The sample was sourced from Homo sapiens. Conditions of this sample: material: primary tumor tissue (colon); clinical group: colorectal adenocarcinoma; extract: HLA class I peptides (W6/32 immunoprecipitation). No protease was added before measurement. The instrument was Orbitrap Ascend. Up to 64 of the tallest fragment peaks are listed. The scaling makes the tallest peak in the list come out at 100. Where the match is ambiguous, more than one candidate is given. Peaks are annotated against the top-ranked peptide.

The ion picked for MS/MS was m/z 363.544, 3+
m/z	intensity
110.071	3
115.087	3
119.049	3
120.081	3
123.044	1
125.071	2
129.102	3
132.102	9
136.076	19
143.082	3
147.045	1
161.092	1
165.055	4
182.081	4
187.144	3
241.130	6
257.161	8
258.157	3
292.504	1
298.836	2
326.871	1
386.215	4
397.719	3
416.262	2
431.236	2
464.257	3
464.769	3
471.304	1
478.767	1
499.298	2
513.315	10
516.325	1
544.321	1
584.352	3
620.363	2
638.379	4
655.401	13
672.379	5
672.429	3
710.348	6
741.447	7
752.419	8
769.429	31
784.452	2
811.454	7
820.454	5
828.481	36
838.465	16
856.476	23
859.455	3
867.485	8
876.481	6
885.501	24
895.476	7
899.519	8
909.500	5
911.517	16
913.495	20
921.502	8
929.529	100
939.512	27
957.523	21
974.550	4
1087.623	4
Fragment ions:
| m/z | ion |
|---|---|
| 132.102 | y1 +L |
| 258.157 | b2 +TR |
| 386.215 | b3 +Q |
| 499.298 | b4 +L |
| 655.401 | b5 +R |
| 856.476 | b7 +NS |
| 957.523 | b8 +T |
| 241.130 | b2-NH3 |
| 638.379 | b5-NH3 |
| 752.419 | b6-NH3 |
| 838.465 | b7-H2O |
| 939.512 | b8-H2O |
| 471.304 | a4 |
| 828.481 | a7 |
| 929.529 | a8 |
Peptide: TRQLRNSTL
Confidence in the match: very strong, 99%
Alternative assignments: -
Theoretical neutral mass: 1087.6098 Da | Cleavages seen: 6 of 8 | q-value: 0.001 | Species: Homo sapiens | Precursor neutral mass: 1087.610 Da | Order not fixed by the main ion series: T1-R2, N6-S7